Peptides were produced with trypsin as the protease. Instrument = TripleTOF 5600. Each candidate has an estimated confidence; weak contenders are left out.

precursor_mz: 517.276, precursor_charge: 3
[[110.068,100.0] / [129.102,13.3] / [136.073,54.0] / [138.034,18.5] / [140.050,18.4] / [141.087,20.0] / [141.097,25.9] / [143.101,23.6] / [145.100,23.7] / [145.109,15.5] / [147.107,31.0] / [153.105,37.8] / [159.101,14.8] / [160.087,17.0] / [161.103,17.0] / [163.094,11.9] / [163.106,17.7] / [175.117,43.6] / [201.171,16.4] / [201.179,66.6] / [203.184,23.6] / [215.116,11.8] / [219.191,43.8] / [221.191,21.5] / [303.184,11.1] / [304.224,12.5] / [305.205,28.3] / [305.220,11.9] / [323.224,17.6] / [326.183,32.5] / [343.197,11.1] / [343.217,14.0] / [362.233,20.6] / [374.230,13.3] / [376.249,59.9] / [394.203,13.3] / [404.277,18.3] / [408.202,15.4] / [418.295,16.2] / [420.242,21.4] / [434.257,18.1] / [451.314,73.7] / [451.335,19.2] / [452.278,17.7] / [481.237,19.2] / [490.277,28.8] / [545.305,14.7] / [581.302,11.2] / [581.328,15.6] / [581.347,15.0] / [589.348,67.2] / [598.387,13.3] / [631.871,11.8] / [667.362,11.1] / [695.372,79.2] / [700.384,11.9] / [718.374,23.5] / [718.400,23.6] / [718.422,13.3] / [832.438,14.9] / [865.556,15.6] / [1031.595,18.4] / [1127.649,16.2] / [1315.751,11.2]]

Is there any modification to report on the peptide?
Yes. On the peptide: an iTRAQ 8-plex tag on the N-terminus.

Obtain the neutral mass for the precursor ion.
It comes to 1548.806 Da, via (m/z − 1.00728) × 3.

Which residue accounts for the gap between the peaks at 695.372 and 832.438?
It works out to 137.066, which fits histidine (H) (residue mass 137.059).

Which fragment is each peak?
y1 (175.117) | y4 (490.277) | y5 (589.348) | y6 (718.400) | b1 (452.278) | b2 (581.328) | b3 (695.372) | b4 (832.438) | b5 2+ (481.237) | y3-NH3 (326.183) | y6-H2O (700.384) | b4-NH3 2+ (408.202) | a3 (667.362)

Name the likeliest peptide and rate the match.
  [+304.2054]-FENHEVFPAR - near certain

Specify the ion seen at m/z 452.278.
m/z: 452.278 | Ion: b1 | Description: the first residue (F), charge 1+

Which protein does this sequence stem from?
diaminopimelate epimerase (Ahy_A06g026096, A0A445CJF2), residues 265 to 274; it is shared, with other genes numbering 1.

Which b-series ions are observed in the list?
b1, b2, b3, b4 and b5.